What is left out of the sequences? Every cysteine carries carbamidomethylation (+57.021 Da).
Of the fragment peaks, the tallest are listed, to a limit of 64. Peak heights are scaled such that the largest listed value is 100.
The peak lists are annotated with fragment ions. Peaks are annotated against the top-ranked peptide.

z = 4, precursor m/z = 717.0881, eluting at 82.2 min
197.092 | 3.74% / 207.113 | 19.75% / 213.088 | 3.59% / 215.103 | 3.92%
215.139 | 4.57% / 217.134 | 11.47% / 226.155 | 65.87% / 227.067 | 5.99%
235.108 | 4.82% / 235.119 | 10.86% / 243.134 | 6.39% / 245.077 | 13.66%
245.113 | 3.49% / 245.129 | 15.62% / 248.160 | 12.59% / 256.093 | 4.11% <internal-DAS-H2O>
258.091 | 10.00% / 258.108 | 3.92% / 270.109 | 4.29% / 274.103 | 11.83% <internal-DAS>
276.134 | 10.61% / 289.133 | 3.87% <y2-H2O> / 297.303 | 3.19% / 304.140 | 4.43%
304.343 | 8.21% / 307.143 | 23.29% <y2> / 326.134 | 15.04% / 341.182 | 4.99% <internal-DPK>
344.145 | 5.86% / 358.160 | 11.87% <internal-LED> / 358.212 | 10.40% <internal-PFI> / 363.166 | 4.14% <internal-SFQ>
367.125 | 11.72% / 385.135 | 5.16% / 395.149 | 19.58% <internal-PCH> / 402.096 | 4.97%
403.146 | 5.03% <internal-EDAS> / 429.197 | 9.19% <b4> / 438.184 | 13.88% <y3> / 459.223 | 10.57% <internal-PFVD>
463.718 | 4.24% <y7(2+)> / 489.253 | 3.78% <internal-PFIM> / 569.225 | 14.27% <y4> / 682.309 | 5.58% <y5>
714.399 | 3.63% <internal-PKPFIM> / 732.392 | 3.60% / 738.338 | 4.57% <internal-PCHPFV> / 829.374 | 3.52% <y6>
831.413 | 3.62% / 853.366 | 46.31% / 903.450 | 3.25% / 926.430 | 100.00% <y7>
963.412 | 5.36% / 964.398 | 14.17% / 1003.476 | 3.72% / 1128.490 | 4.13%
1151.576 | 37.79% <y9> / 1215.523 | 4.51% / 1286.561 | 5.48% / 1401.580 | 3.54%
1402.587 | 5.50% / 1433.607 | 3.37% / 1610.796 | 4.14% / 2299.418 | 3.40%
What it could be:
* ALEDASFQPCHPFVDPKPFIMMCK (prob. 0.90)
Modifications: only the fixed ones
Elemental formula: C129H193N31O35S4
Bonds covered: 8 of 23
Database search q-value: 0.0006
Neutral mass: 2864.323 Da

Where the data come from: The protease here was trypsin. Data were collected on Q Exactive.